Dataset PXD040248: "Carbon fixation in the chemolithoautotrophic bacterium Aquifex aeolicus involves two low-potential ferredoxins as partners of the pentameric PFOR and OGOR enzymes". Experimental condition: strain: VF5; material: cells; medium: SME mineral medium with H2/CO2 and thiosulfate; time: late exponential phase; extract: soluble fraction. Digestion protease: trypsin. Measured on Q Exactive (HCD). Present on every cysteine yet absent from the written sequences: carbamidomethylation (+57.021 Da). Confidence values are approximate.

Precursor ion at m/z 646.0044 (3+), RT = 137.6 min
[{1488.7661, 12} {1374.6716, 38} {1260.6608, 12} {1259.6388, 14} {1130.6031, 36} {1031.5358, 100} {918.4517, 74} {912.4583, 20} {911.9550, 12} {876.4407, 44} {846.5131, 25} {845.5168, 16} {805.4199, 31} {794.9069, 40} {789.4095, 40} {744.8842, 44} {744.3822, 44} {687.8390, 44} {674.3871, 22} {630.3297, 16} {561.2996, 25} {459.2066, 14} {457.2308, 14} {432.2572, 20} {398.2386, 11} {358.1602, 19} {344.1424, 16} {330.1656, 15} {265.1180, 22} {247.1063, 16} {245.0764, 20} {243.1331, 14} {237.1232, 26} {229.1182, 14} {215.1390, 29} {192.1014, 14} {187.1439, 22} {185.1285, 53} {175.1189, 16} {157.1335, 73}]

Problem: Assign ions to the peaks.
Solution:
175.1189,y1 +R
432.2572,y3 +KE
561.2996,y4 +E
674.3871,y5 +I
789.4095,y6 +D
918.4517,y7 +E
1031.5358,y8 +I
1130.6031,y9 +V
1259.6388,y10 +E
630.3297,y10++
1374.6716,y11 +D
687.8390,y11++
744.3822,y12++ +L
794.9069,y13++ +T
876.4407,y14++ +Y
911.9550,y15++ +A
185.1285,b2 +LA
157.1335,a2
187.1439,int TL-CO
215.1390,int TL
229.1182,int LD
237.1232,int YT-CO
243.1331,int IE
245.0764,int DE
247.1063,int YT-H2O
265.1180,int YT
330.1656,int TLD
344.1424,int DEV
358.1602,int LDE
457.2308,int LDEV
459.2066,int TLDE
744.8842,y12++ isotope
912.4583,y15++ isotope

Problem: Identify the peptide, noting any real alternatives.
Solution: LAYTLDEVIEDIEKER
Estimated confidence: high
Next best: none

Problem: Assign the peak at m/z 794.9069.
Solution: Identity of m/z 794.9069: y13++ - the last 13 residues (TLDEVIEDIEKER), charge 2+.

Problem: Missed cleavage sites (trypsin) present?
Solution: Cleavage was missed after K14, for a total of 1.

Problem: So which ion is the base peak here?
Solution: The signal at m/z 1031.5358 corresponds to y8, namely the last 8 residues (IEDIEKER), charge 1+.